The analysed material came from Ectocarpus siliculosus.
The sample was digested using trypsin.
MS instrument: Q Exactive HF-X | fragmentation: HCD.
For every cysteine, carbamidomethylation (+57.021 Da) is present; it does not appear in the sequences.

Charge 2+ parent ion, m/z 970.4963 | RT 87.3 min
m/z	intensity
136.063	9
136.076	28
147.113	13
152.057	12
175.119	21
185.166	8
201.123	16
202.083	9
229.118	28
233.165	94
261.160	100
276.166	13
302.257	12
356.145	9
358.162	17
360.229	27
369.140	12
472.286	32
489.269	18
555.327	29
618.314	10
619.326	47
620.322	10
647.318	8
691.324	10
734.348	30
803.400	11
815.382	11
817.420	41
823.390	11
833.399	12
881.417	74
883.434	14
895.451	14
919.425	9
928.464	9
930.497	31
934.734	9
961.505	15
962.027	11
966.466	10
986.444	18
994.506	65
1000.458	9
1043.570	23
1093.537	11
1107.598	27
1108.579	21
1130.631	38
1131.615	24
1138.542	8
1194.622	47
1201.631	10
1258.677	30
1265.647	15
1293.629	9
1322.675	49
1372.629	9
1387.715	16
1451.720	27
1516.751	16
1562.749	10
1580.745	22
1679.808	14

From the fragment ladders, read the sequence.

Precursor: m/z 970.4963; charge: 2+; neutral mass: 1938.978 Da.

In the y series, reading runs from the C-terminus and begins at water plus a proton (19.018):
y1 175.119: +156.101 = R
y2 276.166: +101.047 = T
y4 472.286: +196.120 = a gap consistent with P + V
y5 619.326: +147.040 = M(+15.99)
y6 734.348: +115.022 = D
y7 881.417: +147.069 = F
y8 994.506: +113.089 = L/I
y9 1107.598: +113.092 = L/I
y10 1194.622: +87.024 = S
y11 1265.647: +71.025 = A
y12 1322.675: +57.028 = G
y13 1451.720: +129.045 = E
y14 1580.745: +129.025 = E
y15 1679.808: +99.063 = V
From the final y ion to the whole peptide (MH+): 260.18 = residues not identified by this step

From a start of one proton (1.007), the b ions read from the N-terminal end:
b2 261.160: +260.153 = a gap consistent with F + L/I
b3 360.229: +99.069 = V
b4 489.269: +129.040 = E
b5 618.314: +129.045 = E
b? 833.399: +215.085 = a gap consistent with N + T, or Q + S

Sequence with mass gaps: <260.153>VEEGASLLFDM(ox)<196.120>TR. Read L as L or I.

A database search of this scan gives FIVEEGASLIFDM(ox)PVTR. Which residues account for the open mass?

FI weighs 260.152, for the gap of 260.153.
PV weighs 196.121, for the gap of 196.120.
Calculated mass 1938.976 Da; observed 1938.978 Da.

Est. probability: 0.99
Interpreted peaks: y1 175.119; y2 276.166; y4 472.286; y5 619.326; y6 734.348; y7 881.417; y8 994.506; y9 1107.598; y10 1194.622; y11 1265.647; y12 1322.675; y13 1451.720; y14 1580.745; y15 1679.808; b2 261.160; b3 360.229; b4 489.269; b5 618.314; b8 833.399; y5-CH4SO 555.327; y7-CH4SO 817.420; y8-CH4SO 930.497; y12-CH4SO 1258.677; y13-CH4SO 1387.715; y14-H2O 1562.749; b8-H2O 815.382; b9-H2O 928.464; a2 233.165; parent-H2O 2+ 961.505; internal SL 201.123; internal VE 229.118; internal VEE 358.162